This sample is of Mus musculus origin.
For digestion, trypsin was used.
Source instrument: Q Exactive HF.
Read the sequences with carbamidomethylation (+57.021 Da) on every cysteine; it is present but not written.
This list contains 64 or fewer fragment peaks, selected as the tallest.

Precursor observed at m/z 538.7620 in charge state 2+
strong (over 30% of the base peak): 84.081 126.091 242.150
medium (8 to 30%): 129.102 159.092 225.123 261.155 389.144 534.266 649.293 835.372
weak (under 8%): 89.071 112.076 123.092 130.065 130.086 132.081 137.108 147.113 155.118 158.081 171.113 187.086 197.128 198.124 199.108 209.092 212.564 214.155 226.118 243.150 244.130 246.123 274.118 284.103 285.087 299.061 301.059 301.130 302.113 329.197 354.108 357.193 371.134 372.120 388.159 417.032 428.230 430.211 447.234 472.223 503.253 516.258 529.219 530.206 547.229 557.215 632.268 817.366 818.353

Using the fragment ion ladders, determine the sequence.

The uncharged mass of the precursor at m/z 538.7620 (2+) is 1075.509 Da.

y series read C-terminus first; origin at water plus a proton (19.018):
y1 147.113: +128.095 = K
y2 261.155: +114.042 = N
y3 447.234: +186.079 = W
y4 534.266: +87.032 = S
y5 649.293: +115.027 = D
y6 835.372: +186.079 = W
Spacing between the final y ion and MH+: 241.14 = a mass that would fit L/I + Q

b series, read from the N-terminus, starting from a proton (1.007):
b2 242.150: +241.143 = a mass that would fit L/I + Q
b3 428.230: +186.080 = W

These singly charged ions give only part of the sequence: [241.143]WDSWNK.

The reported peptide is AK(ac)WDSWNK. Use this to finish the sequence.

Gap 241.143 -> AK(ac) (241.143)
Whole peptide: calculated 1075.509 Da, measured 1075.509.

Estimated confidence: 98%
Peaks accounted for: 84.081 = immonium K-17, 126.091 = immonium K(ac)-17, 129.102 = y(1)-18, 130.086 = y(1)-17, 147.113 = y(1), 159.092 = immonium W, 214.155 = a(2), 225.123 = b(2)-17, 242.150 = b(2), 243.150 = b(2) iso1, 244.130 = y(2)-17, 261.155 = y(2), 371.134 = internal WDS-18, 388.159 = internal SWN, 389.144 = internal WDS, 428.230 = b(3), 430.211 = y(3)-17, 447.234 = y(3), 516.258 = y(4)-18, 534.266 = y(4), 632.268 = y(5)-17, 649.293 = y(5), 817.366 = y(6)-18, 818.353 = y(6)-17, 835.372 = y(6)